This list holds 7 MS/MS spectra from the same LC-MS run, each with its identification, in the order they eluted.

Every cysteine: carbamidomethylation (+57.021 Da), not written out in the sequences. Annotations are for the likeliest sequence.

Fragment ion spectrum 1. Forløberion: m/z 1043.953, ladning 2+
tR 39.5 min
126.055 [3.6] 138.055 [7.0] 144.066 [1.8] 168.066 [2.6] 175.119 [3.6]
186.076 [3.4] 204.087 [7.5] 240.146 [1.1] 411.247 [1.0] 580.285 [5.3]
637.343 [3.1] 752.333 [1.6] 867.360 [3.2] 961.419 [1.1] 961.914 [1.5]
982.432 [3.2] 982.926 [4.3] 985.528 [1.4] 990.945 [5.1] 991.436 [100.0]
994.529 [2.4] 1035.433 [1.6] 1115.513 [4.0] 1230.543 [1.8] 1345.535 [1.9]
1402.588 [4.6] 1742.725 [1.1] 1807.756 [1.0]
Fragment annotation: y1 +R 175.119; y3 +VH 411.247; y5 +PE 637.343; y9 1115.513; y10 +D 1230.543; y12 +GD 1402.588; p-NH3^2+ 1035.433
Suggested sequence: (+42.01)-M(+15.99)RPQNGDDGYEEPEVHR
Confidence: 0.90
Alternative assignments: -
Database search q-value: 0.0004; Neutral mass: 2085.891 Da

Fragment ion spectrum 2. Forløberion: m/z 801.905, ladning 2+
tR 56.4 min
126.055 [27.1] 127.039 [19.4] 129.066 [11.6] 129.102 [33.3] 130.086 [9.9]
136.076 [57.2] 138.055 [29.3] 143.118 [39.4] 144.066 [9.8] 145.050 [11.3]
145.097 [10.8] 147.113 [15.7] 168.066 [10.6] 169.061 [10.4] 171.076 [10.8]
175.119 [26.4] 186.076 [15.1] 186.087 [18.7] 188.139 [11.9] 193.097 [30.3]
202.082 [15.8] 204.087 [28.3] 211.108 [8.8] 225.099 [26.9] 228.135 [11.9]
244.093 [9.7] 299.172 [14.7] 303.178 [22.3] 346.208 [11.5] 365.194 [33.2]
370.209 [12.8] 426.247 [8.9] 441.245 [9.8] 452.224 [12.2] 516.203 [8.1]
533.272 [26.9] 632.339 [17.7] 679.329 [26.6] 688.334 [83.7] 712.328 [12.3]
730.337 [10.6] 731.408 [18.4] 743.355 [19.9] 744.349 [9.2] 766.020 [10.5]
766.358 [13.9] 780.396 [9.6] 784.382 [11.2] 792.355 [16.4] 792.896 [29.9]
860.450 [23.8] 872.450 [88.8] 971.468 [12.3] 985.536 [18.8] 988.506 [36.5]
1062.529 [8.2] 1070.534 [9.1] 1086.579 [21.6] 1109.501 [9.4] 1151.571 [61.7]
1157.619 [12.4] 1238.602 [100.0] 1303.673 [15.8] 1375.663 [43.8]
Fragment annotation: y1 +R 175.119; y2 +Q 303.178; y4 +TE 533.272; y5 +V 632.339; y6 +V 731.408; y7 +E 860.450; y8 +Q 988.506; y9 +Y 1151.571; y10 +S 1238.602; y11 +H 1375.663; y11^2+ 688.334; b2 +VQ 228.135; b3 +H 365.194; b4 +S 452.224; b6 +YQ 743.355; b8 +EV 971.468; b9 +V 1070.534; y11-H2O^2+ 679.329; b2-NH3 211.108; p-H2O^2+ 792.896; internal HS 225.099; immonium Y 136.076
Suggested sequence: VQHSYQEVVTEQR
Confidence: 0.99
Alternative assignments: -
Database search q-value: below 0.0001; Neutral mass: 1601.795 Da
Probably co-isolated: NSDQATLPDNTVAQK (2+), giving y1 147.113; b2 202.082; y3 346.208; b5 516.203; b7 730.337; y8 872.450; y9 985.536; y10 1086.579; y11 1157.619

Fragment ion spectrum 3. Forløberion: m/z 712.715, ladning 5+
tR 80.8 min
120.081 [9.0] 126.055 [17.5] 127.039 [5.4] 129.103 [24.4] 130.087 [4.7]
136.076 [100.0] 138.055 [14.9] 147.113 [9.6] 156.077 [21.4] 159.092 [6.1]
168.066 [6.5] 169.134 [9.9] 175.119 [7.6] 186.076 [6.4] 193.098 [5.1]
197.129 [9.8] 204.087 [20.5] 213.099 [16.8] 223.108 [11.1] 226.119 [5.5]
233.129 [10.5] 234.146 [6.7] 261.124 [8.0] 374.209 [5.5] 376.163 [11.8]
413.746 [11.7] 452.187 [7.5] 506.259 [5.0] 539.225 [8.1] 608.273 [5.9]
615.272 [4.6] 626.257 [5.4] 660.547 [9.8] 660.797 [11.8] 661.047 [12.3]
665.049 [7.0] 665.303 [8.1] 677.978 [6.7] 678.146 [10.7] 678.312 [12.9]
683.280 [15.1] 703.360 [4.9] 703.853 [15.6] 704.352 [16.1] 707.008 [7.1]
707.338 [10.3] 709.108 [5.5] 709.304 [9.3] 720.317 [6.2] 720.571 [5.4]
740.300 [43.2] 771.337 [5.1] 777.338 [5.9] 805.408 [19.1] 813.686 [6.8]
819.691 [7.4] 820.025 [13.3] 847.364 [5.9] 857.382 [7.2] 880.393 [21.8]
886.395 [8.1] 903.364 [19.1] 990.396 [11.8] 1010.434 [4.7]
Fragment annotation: y1 +H 156.077; y2 +G 213.099; y3 +Y 376.163; y4 +Y 539.225; y5 +S 626.257; y6 +G 683.280; y7 +G 740.300; y8 +Y 903.364; y8^2+ 452.187; y9 +S 990.396; b2 +VP 197.129; b20^3+ 819.691; b21^3+ +L 857.382; b22^3+ +S 886.395; a2 169.134; p-H2O^5+ 709.108; p-NH3^5+ 709.304; internal PY-CO 233.129; internal PY 261.124; internal PYL 374.209; immonium Y 136.076; b20^3+ isotope 820.025
Suggested sequence: VPYLVSDHHDHHDHHDHYSQLSYGGSYYGH
Confidence: 0.90
Alternative assignments: -
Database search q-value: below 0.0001; Protein match: Putative cuticle protein (BmorCPG13, C0H6E0); Neutral mass: 3558.539 Da

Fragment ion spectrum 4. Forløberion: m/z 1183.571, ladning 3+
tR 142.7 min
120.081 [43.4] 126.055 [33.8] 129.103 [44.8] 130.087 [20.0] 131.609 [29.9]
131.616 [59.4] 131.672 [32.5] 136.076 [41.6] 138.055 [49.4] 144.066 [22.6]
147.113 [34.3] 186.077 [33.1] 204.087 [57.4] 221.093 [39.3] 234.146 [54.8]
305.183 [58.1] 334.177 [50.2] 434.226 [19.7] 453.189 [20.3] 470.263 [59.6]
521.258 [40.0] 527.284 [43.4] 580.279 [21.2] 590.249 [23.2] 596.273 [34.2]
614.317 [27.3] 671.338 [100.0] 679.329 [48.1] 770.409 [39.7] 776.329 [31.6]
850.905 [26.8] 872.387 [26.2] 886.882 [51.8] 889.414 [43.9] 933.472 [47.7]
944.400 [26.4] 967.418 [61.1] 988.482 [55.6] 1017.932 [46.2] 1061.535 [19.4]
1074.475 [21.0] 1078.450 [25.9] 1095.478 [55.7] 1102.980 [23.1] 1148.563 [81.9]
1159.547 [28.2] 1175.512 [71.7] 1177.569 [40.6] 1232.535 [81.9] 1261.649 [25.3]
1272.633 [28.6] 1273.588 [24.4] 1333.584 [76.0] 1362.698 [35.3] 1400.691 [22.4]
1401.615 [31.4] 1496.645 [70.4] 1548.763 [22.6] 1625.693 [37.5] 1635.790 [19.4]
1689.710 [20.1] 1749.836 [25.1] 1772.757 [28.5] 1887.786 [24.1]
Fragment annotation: y1 +K 147.113; y4 +PPE 470.263; y5 +G 527.284; y6 +S 614.317; y7 +G 671.338; y8 +V 770.409; y9 +Y 933.472; y10 +Q 1061.535; y11 +S 1148.563; y12 +L 1261.649; y13 +T 1362.698; y15 +GE 1548.763; y16 +S 1635.790; y17 +N 1749.836; b3 +EWH 453.189; b4 +H 590.249; b5 +W 776.329; b6 +L 889.414; b7 +V 988.482; b9 +GN 1159.547; b9^2+ 580.279; b10 +I 1272.633; b11 +Q 1400.691; b14^2+ +GNE 850.905; y1-H2O 129.103; y1-NH3 130.087; p-H2O^3+ 1177.569; immonium Y 136.076
Suggested sequence: EWHHWLVGNIQGNEVNSGETLSQYVGSGPPEK
Confidence: 0.99
Alternative assignments: -
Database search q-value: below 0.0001; Protein match: Phosphatidylethanolamine-binding protein (100101169, A0A8R2GD81); Neutral mass: 3547.691 Da
Probably co-isolated: YGLFDFEYTHQCQGTSEASK (2+), giving b2 221.093; y2 234.146; y3 305.183; b3 334.177; y4 434.226; y5 521.258; b5 596.273; y7 679.329; b7 872.387; y9 967.418; y10 1095.478; y11 1232.535; y12 1333.584; b11 1401.615; y13 1496.645; y14 1625.693; b13 1689.710; y15 1772.757; y16 1887.786

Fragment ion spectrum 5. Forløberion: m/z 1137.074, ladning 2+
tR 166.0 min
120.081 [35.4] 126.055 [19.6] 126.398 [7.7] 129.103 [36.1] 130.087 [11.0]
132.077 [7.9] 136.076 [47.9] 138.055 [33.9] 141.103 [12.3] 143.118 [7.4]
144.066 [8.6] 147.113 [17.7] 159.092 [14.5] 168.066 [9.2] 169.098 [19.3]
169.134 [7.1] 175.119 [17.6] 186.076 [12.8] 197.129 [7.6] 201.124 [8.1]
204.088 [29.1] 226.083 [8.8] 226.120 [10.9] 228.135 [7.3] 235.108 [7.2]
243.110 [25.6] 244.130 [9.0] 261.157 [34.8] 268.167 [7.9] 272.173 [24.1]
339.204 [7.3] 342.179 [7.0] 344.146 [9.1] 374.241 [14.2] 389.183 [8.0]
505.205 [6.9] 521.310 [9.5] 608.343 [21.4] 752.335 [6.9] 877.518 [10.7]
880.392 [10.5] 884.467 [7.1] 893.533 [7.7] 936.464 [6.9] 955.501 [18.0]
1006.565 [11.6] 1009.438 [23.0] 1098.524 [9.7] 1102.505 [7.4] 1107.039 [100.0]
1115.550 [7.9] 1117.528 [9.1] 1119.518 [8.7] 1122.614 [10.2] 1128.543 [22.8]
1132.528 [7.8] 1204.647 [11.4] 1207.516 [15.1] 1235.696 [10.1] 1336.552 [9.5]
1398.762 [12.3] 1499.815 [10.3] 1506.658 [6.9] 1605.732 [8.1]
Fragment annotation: y1 +R 175.119; y8 893.533; y10 +ND 1122.614; y11 +L 1235.696; y12 +Y 1398.762; y13 +T 1499.815; b3 +VED 344.146; b17^2+ 936.464; a2 201.124; p-NH3^2+ 1128.543; immonium Y 136.076
Suggested sequence: VEDMADLTYLNDAAVLHNLR
Confidence: 0.90
Alternative assignments: -
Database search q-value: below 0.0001; Neutral mass: 2272.133 Da

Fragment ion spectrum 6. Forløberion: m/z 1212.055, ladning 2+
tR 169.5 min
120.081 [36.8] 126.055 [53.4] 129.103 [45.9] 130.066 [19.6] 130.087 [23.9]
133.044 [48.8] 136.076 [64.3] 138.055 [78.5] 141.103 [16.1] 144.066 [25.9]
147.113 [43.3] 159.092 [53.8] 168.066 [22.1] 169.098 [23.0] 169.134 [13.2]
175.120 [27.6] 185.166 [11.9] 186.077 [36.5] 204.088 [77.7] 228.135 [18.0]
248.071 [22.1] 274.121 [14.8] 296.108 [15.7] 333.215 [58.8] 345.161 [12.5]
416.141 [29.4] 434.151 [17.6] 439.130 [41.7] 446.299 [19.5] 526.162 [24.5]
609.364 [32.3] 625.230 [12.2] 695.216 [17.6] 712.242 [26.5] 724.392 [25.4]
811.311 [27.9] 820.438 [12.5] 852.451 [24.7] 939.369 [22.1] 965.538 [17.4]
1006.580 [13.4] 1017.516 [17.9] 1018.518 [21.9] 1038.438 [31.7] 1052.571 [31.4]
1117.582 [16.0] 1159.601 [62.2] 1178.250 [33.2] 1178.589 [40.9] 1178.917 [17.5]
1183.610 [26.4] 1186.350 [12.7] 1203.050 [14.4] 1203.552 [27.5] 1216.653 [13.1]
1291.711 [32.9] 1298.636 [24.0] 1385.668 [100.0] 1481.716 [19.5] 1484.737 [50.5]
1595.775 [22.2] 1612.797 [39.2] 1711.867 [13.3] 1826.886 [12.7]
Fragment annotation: y1 +K 147.113; y3 +SV 333.215; y4 +I 446.299; y5 +Y 609.364; y6 +D 724.392; y7 +Q 852.451; y8 +L 965.538; y9 +S 1052.571; y10 +M 1183.610; y11 +D 1298.636; y12 +S 1385.668; y13 +V 1484.737; y14 +Q 1612.797; y15 +V 1711.867; y16 +D 1826.886; b2 +WS 274.121; b3 +C 434.151; b5 +YD 712.242; b6 +V 811.311; b7 +Q 939.369; b8 +V 1038.438; y1-H2O 129.103; y1-NH3 130.087; y14-NH3 1595.775; b3-H2O 416.141; p-H2O^2+ 1203.050; internal VQ 228.135; internal SC 248.071; internal CYD 439.130; internal SCYD 526.162; immonium C(cam) 133.044; immonium Y 136.076; immonium W 159.092; p-H2O^2+ isotope 1203.552
Suggested sequence: WSCYDVQVSDMSLQDYISVK
Confidence: 0.99
Alternative assignments: -
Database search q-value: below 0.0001; Protein match: Ribosomal protein S5 (RpS5, Q5UAN9); Neutral mass: 2422.095 Da

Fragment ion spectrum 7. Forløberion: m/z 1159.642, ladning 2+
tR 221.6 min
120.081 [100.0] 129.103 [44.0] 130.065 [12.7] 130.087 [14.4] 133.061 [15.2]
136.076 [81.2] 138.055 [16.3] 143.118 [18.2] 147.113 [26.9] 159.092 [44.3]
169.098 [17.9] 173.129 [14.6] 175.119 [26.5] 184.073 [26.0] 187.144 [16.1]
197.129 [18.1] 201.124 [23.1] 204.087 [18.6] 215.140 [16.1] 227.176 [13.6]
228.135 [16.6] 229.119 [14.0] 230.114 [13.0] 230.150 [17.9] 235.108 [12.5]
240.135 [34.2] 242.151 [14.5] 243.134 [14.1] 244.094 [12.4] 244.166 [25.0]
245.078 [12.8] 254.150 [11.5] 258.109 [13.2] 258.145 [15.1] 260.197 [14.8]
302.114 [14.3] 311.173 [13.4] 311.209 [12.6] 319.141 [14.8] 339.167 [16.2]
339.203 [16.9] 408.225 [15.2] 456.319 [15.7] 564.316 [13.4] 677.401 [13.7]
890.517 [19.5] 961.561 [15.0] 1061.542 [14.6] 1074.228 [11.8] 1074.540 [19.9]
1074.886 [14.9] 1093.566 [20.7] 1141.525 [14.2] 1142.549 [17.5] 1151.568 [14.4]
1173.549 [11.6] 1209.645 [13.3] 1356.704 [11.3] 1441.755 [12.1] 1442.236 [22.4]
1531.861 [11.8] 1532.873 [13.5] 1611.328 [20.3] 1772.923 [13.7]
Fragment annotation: y1 +K 147.113; y3 +NF 408.225; y5 +GV 564.316; y6 +L 677.401; y9 +GGV 890.517; y10 +A 961.561; y15 1531.861; b2 +TI 215.140; y1-H2O 129.103; y1-NH3 130.087; b2-H2O 197.129; a2 187.144; internal LAG 242.151; immonium F 120.081; y15 isotope 1532.873
Suggested sequence: TIAETLSAQTEVLAGGVLGVNFK
Confidence: 0.90
Alternative assignments: -
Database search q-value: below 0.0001; Protein match: PDZ and LIM domain protein Zasp (A0A8R2R3L2); Neutral mass: 2317.269 Da

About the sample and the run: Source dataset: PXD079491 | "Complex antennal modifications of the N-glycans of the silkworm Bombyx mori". Species: Bombyx mori. Silkworm proteins, HILIC-enriched and trypsin-digested in solution (or gel bands in-gel digested), run on an Ultimate 3000 nano-HPLC with PepMap precolumn and a Q Exactive HF by LC-MS/MS. Sample conditions: extract: HILIC glycopeptide enrichment, trypsin in-solution digest. The proteins underwent trypsin digestion. Spectra from Q Exactive HF, fragmentation method HCD.